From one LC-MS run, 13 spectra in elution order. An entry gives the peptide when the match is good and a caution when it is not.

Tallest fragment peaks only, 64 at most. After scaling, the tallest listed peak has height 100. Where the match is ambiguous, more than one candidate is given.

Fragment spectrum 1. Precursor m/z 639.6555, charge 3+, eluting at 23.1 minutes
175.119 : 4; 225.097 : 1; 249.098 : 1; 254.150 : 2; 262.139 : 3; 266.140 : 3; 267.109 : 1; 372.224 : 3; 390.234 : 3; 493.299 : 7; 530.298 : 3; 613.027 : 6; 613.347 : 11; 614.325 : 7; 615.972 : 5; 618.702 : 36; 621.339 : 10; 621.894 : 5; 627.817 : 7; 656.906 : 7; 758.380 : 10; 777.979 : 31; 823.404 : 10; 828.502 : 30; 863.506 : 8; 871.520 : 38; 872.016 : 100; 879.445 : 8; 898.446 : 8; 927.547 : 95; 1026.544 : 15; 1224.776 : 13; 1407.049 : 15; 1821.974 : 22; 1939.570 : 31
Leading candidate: ASLEHQSHKFHSHKDK at M+1
Certainty: 0.90
Modifications: none
From protein: Osteopontin (Spp1, P10923)
Protein's organism: Mus musculus
Identified fragments: 254.15: b3-H2O; 262.14: y2; 372.22: y3-H2O; 390.23: y3; 614.33: y5; 758.38: y12++; 879.45: y14++; 898.45: y7; 1026.54: y8

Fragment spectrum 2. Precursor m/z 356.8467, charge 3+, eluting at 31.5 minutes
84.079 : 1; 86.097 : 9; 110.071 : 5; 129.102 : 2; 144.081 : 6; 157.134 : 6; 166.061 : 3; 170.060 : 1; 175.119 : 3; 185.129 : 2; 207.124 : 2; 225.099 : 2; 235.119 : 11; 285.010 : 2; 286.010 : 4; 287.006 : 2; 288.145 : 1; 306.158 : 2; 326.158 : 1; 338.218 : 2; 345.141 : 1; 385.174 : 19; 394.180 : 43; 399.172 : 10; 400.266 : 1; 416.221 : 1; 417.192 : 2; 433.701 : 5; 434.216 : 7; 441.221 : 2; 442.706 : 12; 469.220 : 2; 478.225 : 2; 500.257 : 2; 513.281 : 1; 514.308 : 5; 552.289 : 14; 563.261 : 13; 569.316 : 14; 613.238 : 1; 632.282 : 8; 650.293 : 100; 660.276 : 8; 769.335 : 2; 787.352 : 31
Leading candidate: LAPHSEQMR
Certainty: 0.99
Modifications: none
From protein: Apolipoprotein A-I (Apoa1, Q00623)
Protein's organism: Mus musculus
Termini: one end was not made by the enzyme
Identified fragments: 86.10: imm. L/I; 110.07: imm. H; 157.13: a2; 175.12: y1; 185.13: b2; 207.12: internal-PH-CO; 225.10: internal-HS; 235.12: internal-PH; 306.16: y2; 345.14: internal-SEQ; 385.17: y6-H2O++; 394.18: y6++; 417.19: y3-NH3; 433.70: y7-H2O++; 434.22: y3; 442.71: y7++; 469.22: y8-H2O++; 478.23: y8++; 563.26: y4; 632.28: y5-H2O; 650.29: y5; 769.34: y6-H2O; 787.35: y6

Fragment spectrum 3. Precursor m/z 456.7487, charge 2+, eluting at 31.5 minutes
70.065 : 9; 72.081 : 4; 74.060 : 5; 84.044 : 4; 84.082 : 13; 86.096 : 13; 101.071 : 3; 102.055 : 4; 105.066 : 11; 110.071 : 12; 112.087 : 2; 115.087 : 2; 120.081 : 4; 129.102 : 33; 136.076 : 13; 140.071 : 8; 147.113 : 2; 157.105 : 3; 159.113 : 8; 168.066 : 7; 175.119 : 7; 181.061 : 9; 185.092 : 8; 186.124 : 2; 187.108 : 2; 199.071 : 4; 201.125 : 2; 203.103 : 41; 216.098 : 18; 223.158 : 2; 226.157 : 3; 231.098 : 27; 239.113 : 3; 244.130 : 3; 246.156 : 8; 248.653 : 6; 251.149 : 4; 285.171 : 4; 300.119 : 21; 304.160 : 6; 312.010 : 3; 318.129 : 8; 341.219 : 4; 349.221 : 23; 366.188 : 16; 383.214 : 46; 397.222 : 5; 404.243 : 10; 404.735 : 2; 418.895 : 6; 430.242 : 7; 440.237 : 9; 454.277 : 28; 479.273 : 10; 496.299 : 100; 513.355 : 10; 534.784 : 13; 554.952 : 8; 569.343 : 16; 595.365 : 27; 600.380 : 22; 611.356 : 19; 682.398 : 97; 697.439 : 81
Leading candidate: TESVIHRA
Certainty: 0.99
Modifications: none
From protein: Pigment epithelium-derived factor (Serpinf1, P97298)
Protein's organism: Mus musculus
Termini: one end was not made by the enzyme
Identified fragments: 72.08: imm. V; 74.06: a1; 84.04: imm. E-H2O; 86.10: imm. L/I; 102.06: imm. E; 110.07: imm. H; 112.09: imm. R-NH3; 159.11: internal-SV-CO; 187.11: internal-SV; 203.10: a2; 231.10: b2; 246.16: y2; 248.65: y4++; 251.15: internal-IH; 300.12: b3-H2O; 318.13: b3; 366.19: y3-NH3; 383.21: y3; 397.22: y7-H2O++; 479.27: y4-NH3; 496.30: y4; 595.37: y5; 682.40: y6

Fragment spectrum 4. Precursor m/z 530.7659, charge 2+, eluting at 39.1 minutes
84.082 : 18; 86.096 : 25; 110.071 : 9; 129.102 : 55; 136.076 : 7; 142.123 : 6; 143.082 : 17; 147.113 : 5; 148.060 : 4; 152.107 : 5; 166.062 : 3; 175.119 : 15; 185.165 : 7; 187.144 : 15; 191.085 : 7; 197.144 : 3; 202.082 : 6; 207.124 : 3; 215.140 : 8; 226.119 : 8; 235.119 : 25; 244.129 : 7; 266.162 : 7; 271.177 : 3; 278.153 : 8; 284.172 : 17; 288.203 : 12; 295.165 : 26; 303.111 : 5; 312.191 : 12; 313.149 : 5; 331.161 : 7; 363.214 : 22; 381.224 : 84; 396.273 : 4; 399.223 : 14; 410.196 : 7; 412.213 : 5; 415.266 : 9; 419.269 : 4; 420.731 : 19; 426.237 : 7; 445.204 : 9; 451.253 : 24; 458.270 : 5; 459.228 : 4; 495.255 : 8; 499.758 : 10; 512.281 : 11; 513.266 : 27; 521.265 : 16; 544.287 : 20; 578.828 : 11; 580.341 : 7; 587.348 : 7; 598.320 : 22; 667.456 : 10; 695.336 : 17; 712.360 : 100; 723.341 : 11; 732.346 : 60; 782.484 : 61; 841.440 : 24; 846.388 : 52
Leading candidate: LTNGMYPHK
Certainty: 0.99
Modifications: none
From protein: Large ribosomal subunit protein eL6 (Rpl6, P47911)
Protein's organism: Mus musculus
Termini: one end was not made by the enzyme
Identified fragments: 84.08: imm. K-NH3; 86.10: imm. L/I; 110.07: imm. H; 129.10: y1-H2O; 136.08: imm. Y; 147.11: y1; 187.14: a2; 215.14: b2; 266.16: y2-H2O; 284.17: y2; 303.11: internal-NGM; 363.21: y3-H2O; 381.22: y3; 544.29: y4; 732.35: y6; 846.39: y7

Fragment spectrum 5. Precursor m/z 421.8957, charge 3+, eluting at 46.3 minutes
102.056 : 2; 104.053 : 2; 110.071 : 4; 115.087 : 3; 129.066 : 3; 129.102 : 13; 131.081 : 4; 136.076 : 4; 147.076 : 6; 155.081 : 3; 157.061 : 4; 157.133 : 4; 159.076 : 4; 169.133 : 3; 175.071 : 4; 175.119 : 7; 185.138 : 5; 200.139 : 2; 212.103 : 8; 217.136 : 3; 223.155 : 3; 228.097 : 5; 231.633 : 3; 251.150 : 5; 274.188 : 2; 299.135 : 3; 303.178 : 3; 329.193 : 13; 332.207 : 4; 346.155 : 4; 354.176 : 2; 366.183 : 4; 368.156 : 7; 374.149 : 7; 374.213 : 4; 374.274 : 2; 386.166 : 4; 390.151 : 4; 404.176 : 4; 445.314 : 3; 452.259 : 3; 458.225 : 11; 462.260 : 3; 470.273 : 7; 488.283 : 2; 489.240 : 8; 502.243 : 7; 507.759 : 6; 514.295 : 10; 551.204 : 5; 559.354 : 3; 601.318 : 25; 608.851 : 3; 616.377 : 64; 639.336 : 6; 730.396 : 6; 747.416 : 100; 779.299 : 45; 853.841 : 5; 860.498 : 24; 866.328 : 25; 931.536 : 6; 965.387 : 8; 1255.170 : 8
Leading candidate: SSASAIMGNAKVK
Certainty: 0.99
Modifications: none
Termini: one end was not made by the enzyme
Identified fragments: 104.05: imm. M; 129.10: y1-H2O; 131.08: internal-SA-CO; 147.08: a2; 157.06: b2-H2O; 159.08: internal-SA; 175.07: b2; 200.14: internal-AK; 228.10: b3-H2O; 374.15: internal-MGNA; 374.21: y7++; 374.27: y3; 386.17: b5-H2O; 404.18: b5; 445.31: y4; 559.35: y5; 616.38: y6; 730.40: y7-NH3; 747.42: y7; 860.50: y8; 931.54: y9

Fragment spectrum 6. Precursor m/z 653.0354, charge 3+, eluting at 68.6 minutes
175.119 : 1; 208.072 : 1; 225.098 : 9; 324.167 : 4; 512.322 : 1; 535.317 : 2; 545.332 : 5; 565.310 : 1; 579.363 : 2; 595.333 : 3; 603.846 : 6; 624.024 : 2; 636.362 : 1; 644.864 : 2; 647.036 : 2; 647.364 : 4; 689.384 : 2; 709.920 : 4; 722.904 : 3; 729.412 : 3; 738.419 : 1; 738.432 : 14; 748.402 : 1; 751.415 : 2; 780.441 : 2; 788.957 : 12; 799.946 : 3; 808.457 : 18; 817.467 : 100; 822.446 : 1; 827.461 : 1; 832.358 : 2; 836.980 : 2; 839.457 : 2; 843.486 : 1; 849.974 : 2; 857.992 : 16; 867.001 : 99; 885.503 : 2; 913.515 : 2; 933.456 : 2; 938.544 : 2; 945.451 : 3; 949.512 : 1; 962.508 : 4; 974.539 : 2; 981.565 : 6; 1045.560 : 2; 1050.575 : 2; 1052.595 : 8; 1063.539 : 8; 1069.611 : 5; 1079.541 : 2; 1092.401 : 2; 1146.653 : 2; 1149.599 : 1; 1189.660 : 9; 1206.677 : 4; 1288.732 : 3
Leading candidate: SHVGTGIVHAINNVVRGAR
Certainty: 0.99
Modifications: none
From protein: Collagen alpha-2(VI) chain (Col6a2, Q02788)
Protein's organism: Mus musculus
Termini: one end was not made by the enzyme
Identified fragments: 175.12: y1; 225.10: b2; 324.17: b3; 535.32: y10++; 595.33: y11-NH3++; 603.85: y11++; 624.02: y18+++; 644.86: y12-NH3++; 647.04: precursor-H2O+++; 647.36: precursor-NH3+++; 709.92: y13++; 738.43: y14++; 751.42: b8; 780.44: y15-NH3++; 788.96: y15++; 808.46: y16-H2O++; 817.47: y16++; 857.99: y17-H2O++; 867.00: y17++; 885.50: y8; 981.57: y9-NH3; 1052.60: y10-NH3; 1189.66: y11-NH3; 1206.68: y11; 1288.73: y12-NH3

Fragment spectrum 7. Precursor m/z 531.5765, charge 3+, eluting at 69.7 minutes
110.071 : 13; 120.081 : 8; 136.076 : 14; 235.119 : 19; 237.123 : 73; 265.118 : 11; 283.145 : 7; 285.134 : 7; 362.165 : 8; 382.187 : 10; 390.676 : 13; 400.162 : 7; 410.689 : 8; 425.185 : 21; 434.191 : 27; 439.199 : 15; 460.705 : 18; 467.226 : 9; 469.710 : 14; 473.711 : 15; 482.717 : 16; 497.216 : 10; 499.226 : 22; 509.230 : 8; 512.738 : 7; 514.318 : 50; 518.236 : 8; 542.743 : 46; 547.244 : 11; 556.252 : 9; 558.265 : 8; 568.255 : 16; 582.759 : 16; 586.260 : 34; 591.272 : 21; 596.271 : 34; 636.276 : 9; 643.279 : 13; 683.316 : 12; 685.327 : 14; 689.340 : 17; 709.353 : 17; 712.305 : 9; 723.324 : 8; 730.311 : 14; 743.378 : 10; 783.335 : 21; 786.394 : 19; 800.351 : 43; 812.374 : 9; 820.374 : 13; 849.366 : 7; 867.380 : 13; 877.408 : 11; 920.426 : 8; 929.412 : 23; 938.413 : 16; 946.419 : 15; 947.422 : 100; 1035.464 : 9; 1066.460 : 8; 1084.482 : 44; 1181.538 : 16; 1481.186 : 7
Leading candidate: TYFPHFDVSHGSAQ
Certainty: 0.99
Modifications: none
Termini: one end was not made by the enzyme
Identified fragments: 110.07: imm. H; 120.08: imm. F; 136.08: imm. Y; 235.12: internal-PH; 237.12: a2; 265.12: b2; 285.13: internal-HF; 362.17: y4; 382.19: internal-FPH; 400.16: internal-HFD; 497.22: internal-PHFD; 499.23: y5; 542.74: y10++; 568.26: y6-H2O; 582.76: y11-NH3++; 586.26: y6; 591.27: y11++; 683.32: internal-PHFDVS; 685.33: y7; 783.34: y8-NH3; 800.35: y8; 929.41: y9-H2O; 947.42: y9; 1066.46: y10-H2O; 1084.48: y10; 1181.54: y11

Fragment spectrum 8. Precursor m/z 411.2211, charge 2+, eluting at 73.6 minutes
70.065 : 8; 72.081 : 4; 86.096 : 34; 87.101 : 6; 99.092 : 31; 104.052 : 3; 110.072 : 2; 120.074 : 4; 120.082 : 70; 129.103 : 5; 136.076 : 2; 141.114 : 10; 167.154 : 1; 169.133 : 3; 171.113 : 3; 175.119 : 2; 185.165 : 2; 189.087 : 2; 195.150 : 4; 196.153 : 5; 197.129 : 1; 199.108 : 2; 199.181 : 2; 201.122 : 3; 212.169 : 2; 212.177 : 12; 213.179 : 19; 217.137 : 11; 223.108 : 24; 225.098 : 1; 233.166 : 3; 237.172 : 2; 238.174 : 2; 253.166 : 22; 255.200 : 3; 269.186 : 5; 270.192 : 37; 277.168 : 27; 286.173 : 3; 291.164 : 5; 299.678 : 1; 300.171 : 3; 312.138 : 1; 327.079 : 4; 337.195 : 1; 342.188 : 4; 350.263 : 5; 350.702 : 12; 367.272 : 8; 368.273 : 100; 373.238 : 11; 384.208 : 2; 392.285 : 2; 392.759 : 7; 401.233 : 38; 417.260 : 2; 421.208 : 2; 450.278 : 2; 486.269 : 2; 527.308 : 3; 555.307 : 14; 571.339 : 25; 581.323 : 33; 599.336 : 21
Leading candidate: LRMPTFG
Certainty: 0.45
Identified fragments: 70.07: imm. P; 86.10: imm. L/I; 87.10: imm. L/I isotope; 104.05: imm. M; 120.08: imm. F; 171.11: internal-PT-CO; 199.11: internal-PT; 223.11: y2; 253.17: b2-NH3; 270.19: b2; 291.16: b5-H2O++; 300.17: b5++; 373.24: a3; 384.21: b3-NH3; 401.23: b3; 421.21: y4; 571.34: a5; 581.32: b5-H2O; 599.34: b5

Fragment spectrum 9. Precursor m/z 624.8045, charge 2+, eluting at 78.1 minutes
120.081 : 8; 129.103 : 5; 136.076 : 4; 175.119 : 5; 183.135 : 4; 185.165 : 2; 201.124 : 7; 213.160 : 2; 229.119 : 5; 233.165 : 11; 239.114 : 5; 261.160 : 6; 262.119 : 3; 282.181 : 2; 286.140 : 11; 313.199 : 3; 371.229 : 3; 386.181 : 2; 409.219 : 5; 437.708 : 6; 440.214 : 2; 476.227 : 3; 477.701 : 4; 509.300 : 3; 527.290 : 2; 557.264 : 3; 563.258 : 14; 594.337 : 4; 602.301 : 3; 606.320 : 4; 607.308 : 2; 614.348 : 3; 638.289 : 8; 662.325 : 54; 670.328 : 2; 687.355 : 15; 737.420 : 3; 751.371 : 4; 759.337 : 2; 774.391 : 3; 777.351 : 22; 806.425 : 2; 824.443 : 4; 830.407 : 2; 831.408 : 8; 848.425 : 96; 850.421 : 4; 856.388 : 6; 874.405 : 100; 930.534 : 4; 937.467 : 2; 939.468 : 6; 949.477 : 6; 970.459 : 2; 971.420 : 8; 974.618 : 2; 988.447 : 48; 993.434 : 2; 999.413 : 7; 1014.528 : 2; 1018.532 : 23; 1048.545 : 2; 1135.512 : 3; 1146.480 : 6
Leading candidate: LFNPDVSWDR
Certainty: 0.99
Modifications: none
From protein: Cytochrome c oxidase subunit NDUFA4 (Ndufa4, Q62425)
Protein's organism: Mus musculus
Termini: one end was not made by the enzyme
Identified fragments: 120.08: imm. F; 175.12: y1; 233.17: a2; 261.16: b2; 262.12: internal-FN; 437.71: y7++; 476.23: y3; 563.26: y4; 662.33: y5; 759.34: y6-H2O; 777.35: y6; 856.39: y7-H2O; 874.41: y7; 971.42: y8-NH3; 988.45: y8; 1135.51: y9

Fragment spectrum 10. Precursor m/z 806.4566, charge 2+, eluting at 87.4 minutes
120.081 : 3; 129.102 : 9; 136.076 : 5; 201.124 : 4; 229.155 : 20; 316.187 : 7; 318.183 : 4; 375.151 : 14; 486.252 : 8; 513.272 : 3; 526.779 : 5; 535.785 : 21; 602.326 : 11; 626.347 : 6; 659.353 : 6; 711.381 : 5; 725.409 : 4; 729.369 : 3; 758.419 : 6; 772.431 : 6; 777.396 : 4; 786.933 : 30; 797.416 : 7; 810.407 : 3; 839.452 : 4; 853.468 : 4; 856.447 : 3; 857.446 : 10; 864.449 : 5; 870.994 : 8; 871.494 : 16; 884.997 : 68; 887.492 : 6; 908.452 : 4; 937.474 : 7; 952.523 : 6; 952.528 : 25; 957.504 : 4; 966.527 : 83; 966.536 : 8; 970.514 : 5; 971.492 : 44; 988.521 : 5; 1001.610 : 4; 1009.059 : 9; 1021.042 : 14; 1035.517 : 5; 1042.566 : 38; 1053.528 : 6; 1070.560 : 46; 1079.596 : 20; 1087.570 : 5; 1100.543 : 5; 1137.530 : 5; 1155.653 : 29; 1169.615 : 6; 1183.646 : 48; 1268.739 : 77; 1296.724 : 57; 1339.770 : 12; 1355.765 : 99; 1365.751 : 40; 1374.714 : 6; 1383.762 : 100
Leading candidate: LRSSASPTGNVLLSPL
Certainty: 0.90
Modifications: none
From protein: Pigment epithelium-derived factor (Serpinf1, P97298)
Protein's organism: Mus musculus
Termini: one end was not made by the enzyme
Identified fragments: 229.16: y2; 316.19: y3; 486.25: b10++; 526.78: b11-H2O++; 535.79: b11++; 602.33: b6; 857.45: b9; 971.49: b10; 1042.57: a11; 1053.53: b11-NH3; 1070.56: b11; 1155.65: a12; 1183.65: b12; 1268.74: a13; 1296.72: b13; 1355.77: a14; 1365.75: b14-H2O; 1383.76: b14

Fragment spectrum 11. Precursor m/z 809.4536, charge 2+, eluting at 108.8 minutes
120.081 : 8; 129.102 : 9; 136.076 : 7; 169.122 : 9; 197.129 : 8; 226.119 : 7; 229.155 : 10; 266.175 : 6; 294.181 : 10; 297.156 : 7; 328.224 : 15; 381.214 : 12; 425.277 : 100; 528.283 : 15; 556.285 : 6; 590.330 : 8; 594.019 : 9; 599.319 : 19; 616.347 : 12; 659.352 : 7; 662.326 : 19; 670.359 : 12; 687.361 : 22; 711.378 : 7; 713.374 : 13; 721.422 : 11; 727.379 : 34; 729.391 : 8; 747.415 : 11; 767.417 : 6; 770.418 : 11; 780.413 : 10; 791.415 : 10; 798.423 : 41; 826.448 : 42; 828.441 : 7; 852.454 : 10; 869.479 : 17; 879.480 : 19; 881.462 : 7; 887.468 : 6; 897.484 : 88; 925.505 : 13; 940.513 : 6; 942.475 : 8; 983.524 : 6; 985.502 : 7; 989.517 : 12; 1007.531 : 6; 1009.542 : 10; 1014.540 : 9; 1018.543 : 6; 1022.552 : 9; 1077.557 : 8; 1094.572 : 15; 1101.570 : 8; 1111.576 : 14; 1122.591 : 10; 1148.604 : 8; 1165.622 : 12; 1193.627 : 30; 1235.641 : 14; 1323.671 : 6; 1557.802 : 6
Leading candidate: APPSVFAQVPQAPPVL
Certainty: 0.90
Modifications: none
From protein: Aspartate aminotransferase, cytoplasmic (Got1, P05201)
Protein's organism: Mus musculus
Termini: one end was not made by the enzyme
Identified fragments: 120.08: imm. F; 294.18: internal-PPV; 297.16: internal-PQA; 328.22: y3; 381.21: internal-PPSV; 425.28: y4; 528.28: internal-PPSVF; 590.33: internal-PQAPPV; 599.32: b6; 670.36: b7; 721.42: y7; 770.42: a8; 780.41: b8-H2O; 798.42: b8; 879.48: b9-H2O; 897.48: b9; 1122.59: b11; 1193.63: b12

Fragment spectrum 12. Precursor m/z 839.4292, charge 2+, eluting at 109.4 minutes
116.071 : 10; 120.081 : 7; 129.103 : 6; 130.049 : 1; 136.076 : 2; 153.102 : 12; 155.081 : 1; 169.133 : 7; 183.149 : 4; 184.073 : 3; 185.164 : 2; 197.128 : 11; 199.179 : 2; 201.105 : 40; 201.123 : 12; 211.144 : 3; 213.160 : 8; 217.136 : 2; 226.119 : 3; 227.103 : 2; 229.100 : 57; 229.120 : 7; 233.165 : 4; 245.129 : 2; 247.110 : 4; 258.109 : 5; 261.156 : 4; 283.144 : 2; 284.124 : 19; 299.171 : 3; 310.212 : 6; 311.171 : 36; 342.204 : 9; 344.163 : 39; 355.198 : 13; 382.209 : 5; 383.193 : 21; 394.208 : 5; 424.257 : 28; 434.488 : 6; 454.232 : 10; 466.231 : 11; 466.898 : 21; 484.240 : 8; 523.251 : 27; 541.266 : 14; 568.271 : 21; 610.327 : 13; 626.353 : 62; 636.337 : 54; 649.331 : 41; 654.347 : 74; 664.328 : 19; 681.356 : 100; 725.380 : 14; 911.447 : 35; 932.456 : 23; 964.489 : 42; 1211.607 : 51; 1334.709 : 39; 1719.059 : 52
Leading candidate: AGEPVNIPADVTGLPMP
Certainty: 0.99
Modifications: none
From protein: Titin (Ttn, A2ASS6)
Protein's organism: Mus musculus
Termini: one end was not made by the enzyme
Identified fragments: 116.07: y1; 229.10: y2-H2O; 247.11: y2; 258.11: b3; 284.12: internal-GEP; 311.17: internal-PVN; 344.16: y3; 383.19: internal-GEPV; 424.26: internal-PVNI; 454.23: b5; 484.24: internal-PADVT; 541.27: internal-PADVTG; 568.27: b6; 664.33: b7-NH3; 681.36: b7; 964.49: b10; 1334.71: b14

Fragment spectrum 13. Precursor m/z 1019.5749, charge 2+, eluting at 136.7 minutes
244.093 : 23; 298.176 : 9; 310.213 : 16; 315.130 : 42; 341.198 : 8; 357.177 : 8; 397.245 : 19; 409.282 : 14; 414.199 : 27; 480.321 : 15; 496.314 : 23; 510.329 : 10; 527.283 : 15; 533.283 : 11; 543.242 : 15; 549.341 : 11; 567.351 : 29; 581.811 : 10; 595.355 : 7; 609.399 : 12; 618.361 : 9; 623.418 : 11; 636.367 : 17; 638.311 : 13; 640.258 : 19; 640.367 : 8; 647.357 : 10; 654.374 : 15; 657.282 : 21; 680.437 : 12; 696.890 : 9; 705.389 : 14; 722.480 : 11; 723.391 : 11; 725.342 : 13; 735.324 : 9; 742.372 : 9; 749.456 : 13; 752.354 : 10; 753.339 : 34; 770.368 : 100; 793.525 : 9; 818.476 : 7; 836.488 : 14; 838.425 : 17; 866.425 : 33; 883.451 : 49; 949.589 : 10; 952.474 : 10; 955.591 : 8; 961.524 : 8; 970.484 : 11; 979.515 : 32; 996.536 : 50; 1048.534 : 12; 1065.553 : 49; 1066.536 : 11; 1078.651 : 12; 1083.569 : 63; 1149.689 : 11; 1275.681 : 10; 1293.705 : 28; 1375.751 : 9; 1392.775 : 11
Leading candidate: DQAVENILLSPLVVASSLGL
Certainty: 0.99
Modifications: none
From protein: Serpin H1 (Serpinh1, P19324)
Protein's organism: Mus musculus
Termini: one end was not made by the enzyme
Identified fragments: 244.09: b2; 298.18: internal-LSP; 310.21: internal-PLV; 315.13: b3; 357.18: internal-ENI; 397.25: internal-SPLV; 409.28: internal-PLVV; 414.20: b4; 480.32: internal-PLVVA; 543.24: b5; 567.35: internal-PLVVAS; 640.26: b6-NH3; 657.28: b6; 742.37: a7; 752.35: b7-H2O; 753.34: b7-NH3; 770.37: b7; 866.43: b8-NH3; 883.45: b8; 955.59: y10; 979.52: b9-NH3; 996.54: b9; 1065.55: b10-H2O; 1066.54: b10-NH3; 1083.57: b10; 1293.71: b12; 1375.75: b13-NH3; 1392.78: b13

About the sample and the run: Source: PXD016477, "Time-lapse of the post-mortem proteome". Sample origin: Mus musculus. Conditions of this sample: strain: CBB6F1; material: mandible (dentary); genotype: wild type; treatment: post-mortem at 21 °C; time: 24 h post-mortem. Digestion of the proteins employed trypsin. The measurements were made on Q Exactive.